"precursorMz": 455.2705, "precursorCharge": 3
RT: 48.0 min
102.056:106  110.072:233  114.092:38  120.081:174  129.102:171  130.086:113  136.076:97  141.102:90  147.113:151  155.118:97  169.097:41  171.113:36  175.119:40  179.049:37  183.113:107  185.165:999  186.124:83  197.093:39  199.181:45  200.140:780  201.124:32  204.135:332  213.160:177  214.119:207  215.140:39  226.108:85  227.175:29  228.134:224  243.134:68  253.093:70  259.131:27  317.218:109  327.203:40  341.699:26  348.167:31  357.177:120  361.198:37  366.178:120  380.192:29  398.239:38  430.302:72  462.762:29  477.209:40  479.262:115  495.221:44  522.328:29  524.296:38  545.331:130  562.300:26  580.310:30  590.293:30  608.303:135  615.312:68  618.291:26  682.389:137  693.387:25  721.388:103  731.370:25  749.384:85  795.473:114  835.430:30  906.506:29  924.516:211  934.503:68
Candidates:
1. LVNIELHDLLGK [99%]
Modified residues: none
Molecular formula: C62H106N16O18
Theoretical neutral mass: 1362.7871 Da
Precursor error: +1.9 ppm
Bonds covered: 10 of 11
Observed mass: 1362.790 Da
Residues whose order the peaks leave open: L1-V2
Ion assignments: 185.165 is a2, 200.140 is int. NI-CO, 204.135 is y2, 110.072 is H immonium, 228.134 is int. NI, 924.516 is y8, 214.119 is int. VN, 213.160 is b2, 129.102 is y1-H2O, 147.113 is y1, 682.389 is y6, 545.331 is y5, 357.177 is int. NIE, 366.178 is int. LHD, 479.262 is int. LHDL, 795.473 is y7, 130.086 is y1-NH3, 317.218 is y3, 102.056 is E immonium, 186.124 is y2-H2O, 430.302 is y4, 253.093 is int. HD, 243.134 is int. IE, 934.503 is b8, 199.181 is int. LL-CO, 495.221 is int. ELHD, 327.203 is b3, 215.140 is int. IE-CO, 398.239 is y7(2+), 524.296 is b9(2+), 171.113 is int. LG, 380.192 is int. ELH, 462.762 is y8(2+), 227.175 is int. LL, 906.506 is y8-H2O, 341.699 is y6(2+)

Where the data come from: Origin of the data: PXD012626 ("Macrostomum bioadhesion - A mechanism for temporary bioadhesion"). Organism of origin: Macrostomum lignano. Recorded for this sample: strain: DV1; material: tail tissue; extract: deglycosylated. The peptides come from proteins digested with trypsin. The instrument was Q Exactive, and the fragmentation method was HCD.